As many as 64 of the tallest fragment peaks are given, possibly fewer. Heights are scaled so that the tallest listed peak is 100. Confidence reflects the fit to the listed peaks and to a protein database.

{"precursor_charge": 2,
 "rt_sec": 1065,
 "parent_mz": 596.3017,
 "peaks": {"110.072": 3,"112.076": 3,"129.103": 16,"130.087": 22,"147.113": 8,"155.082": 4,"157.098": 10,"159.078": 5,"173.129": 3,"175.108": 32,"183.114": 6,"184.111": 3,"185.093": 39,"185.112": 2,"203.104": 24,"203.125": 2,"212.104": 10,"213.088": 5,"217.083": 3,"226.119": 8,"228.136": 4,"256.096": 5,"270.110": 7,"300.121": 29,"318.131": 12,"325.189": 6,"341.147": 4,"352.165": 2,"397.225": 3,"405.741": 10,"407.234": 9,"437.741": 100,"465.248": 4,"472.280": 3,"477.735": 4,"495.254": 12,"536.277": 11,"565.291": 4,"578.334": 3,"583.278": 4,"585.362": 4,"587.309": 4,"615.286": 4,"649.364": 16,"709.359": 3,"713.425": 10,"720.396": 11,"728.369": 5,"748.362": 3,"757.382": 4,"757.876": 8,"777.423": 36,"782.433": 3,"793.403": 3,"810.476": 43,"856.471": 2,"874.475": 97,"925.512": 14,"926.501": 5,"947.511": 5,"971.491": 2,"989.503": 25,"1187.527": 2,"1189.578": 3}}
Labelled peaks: 129.103 [y(1)-18], 130.087 [y(1)-17], 147.113 [y(1)], 155.082 [internal PG], 175.108 [a(2)], 185.093 [b(2)-18], 203.104 [b(2)], 213.088 [internal DP], 217.083 [internal TD], 226.119 [internal PGA], 270.110 [internal DPG], 300.121 [b(3)-18], 318.131 [b(3)], 341.147 [internal DPGA], 405.741 [y(8)-64^2], 407.234 [y(3)], 437.741 [y(8)^2], 472.280 [y(4)-64], 495.254 [y(9)^2], 536.277 [y(4)], 585.362 [y(5)-64], 615.286 [internal PGALEM(ox)], 649.364 [y(5)], 713.425 [y(7)-64], 720.396 [y(6)], 777.423 [y(7)], 810.476 [y(8)-64], 856.471 [y(8)-18], 874.475 [y(8)], 971.491 [y(9)-18], 989.503 [y(9)]
Proposed sequence: TTDPGALEM(ox)LK - 0.99
Modifications: oxidation on M9
Formula: C50H86N12O19S
Bond coverage: 8 of 10
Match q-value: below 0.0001
Neutral mass: 1190.589 Da
Order taken from the database: M9-L10

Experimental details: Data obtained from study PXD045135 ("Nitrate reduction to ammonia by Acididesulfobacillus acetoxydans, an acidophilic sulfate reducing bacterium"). Source organism: Acididesulfobacillus acetoxydans. Recorded for this sample: strain: DSM 29876; material: cells; medium: anoxic basal medium with glycerol and yeast extract; time: mid-exponential phase; treatment: sulfate as electron acceptor (20 mM sulfate). Enzymatic digestion was performed using trypsin. Recorded with HCD fragmentation (instrument: Orbitrap Exploris 480).